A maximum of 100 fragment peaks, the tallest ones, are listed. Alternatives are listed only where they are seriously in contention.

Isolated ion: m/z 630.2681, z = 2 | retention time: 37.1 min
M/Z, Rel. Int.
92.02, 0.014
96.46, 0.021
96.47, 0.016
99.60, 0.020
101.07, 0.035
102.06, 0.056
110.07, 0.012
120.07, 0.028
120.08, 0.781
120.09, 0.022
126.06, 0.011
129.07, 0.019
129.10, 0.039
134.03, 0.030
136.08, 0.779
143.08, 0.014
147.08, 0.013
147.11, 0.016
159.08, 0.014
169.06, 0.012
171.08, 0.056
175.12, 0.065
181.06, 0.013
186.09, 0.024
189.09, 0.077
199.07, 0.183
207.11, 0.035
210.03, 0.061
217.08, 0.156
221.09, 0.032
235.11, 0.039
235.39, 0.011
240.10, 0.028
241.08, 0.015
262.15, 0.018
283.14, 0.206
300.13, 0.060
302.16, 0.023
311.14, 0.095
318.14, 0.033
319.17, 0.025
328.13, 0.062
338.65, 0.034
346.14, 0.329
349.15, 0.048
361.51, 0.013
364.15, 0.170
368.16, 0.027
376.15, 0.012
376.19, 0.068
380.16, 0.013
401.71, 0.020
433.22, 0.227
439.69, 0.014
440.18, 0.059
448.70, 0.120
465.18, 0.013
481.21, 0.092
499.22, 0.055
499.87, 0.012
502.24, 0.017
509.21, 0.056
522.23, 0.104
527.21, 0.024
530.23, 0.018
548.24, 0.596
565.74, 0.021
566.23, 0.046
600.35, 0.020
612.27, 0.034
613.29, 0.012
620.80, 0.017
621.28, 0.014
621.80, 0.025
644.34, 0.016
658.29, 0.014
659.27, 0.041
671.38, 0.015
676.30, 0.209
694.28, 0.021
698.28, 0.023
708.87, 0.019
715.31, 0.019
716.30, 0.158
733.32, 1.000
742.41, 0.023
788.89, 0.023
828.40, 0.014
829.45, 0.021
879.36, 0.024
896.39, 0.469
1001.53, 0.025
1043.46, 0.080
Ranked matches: {"ESFYGQN(+0.98)GGGSR": "99%"}
Monoisotopic mass: 1258.5214 Da; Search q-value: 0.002; Protein: Pat-12 (WBGene00107396, A0A2A6C955); Protein's organism: Pristionchus pacificus
Peak labels: 101.07 = immonium Q, 102.06 = a1, 120.08 = immonium F, 136.08 = immonium Y, 175.12 = y1, 186.09 = internal GQ, 189.09 = a2, 199.07 = b2-H2O, 207.11 = internal SF-CO, 217.08 = b2, 221.09 = internal YG, 235.11 = internal SF, 262.15 = y2, 283.14 = internal FY-CO, 311.14 = internal FY, 319.17 = y3, 338.65 = y7++, 346.14 = b3-H2O, 349.15 = internal YGQ, 364.15 = b3, 368.16 = internal FYG, 376.19 = y4, 433.22 = y5, 439.69 = y9-H2O++, 440.18 = y9-NH3++, 448.70 = y9++, 499.22 = a4, 509.21 = b4-H2O, 522.23 = y10++, 527.21 = b4, 530.23 = y6-H2O, 548.24 = y6, 565.74 = y11++, 566.23 = b5-H2O, 658.29 = y7-H2O, 659.27 = y7-NH3, 676.30 = y7, 694.28 = b6-H2O, 715.31 = y8-H2O, 716.30 = y8-NH3, 733.32 = y8, 879.36 = y9-NH3, 896.39 = y9, 1043.46 = y10

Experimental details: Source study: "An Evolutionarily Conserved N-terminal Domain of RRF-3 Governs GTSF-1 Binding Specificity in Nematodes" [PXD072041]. Species in the dataset: Caenorhabditis briggsae and Pristionchus pacificus. Conditions of this sample: material: whole animals (gravid adults); genotype: wild type; treatment: IgG control (rabbit IgG); time: adult; extract: immunoprecipitation. Peptides were generated by digestion with trypsin. Acquired on Q Exactive Plus with HCD.